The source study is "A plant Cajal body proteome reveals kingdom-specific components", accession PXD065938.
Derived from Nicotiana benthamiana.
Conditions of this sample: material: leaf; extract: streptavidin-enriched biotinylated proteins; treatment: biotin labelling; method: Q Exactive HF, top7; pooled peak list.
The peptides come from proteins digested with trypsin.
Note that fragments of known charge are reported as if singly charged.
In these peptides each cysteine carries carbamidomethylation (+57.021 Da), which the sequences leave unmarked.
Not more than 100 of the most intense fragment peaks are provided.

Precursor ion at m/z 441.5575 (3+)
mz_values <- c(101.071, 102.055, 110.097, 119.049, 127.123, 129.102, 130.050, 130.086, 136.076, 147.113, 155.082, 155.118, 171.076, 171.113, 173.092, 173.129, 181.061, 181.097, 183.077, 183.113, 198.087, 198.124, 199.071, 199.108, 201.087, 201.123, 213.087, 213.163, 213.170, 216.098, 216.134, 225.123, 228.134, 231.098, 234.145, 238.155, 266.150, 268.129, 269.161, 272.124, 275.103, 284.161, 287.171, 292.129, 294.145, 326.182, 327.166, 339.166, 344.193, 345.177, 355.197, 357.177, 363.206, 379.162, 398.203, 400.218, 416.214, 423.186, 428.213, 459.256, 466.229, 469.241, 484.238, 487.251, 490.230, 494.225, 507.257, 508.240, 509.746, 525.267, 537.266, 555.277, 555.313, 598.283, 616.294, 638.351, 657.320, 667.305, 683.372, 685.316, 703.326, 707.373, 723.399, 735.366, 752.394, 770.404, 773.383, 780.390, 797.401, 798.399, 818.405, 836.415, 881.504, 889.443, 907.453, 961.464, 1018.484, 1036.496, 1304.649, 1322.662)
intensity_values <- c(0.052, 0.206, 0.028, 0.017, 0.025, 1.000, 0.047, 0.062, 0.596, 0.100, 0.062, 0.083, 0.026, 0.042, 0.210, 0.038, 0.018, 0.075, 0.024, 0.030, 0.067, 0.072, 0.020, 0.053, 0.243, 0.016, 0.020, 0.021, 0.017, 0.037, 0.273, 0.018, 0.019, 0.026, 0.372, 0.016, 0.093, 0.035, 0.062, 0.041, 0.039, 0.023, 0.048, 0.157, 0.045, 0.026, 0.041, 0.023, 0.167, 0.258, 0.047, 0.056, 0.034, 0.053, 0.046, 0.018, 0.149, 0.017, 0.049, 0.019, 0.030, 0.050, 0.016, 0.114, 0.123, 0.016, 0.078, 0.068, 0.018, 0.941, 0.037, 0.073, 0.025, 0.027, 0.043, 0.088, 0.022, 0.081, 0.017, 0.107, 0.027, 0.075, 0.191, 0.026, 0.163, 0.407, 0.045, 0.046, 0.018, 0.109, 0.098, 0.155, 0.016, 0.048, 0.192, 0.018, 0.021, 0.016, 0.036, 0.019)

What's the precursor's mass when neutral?
It is 1321.651 Da, since (m/z − 1.00728) × 3 gives that value.

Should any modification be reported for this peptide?
Yes, the peptide has oxidation on M5.

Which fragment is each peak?
y1 at 147.11, y2 at 234.15, y8 at 836.42, b2 at 231.10, b4 at 487.25, b7 at 818.41, b8 at 889.44, b9 at 1018.48, b9(2+) at 509.75, y1-18 at 129.10, y1-17 at 130.09, y2-18 at 216.13, y3-18 at 287.17, y4-18 at 416.21, b2-18 at 213.09, b4-18 at 469.24, b6-64 at 683.37, a4 at 459.26, parent at 1322.66, imm(Q) at 101.07, imm(E) at 102.06

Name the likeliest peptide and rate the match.
* TEQKM[+15.9949]LAAEASK | 0.99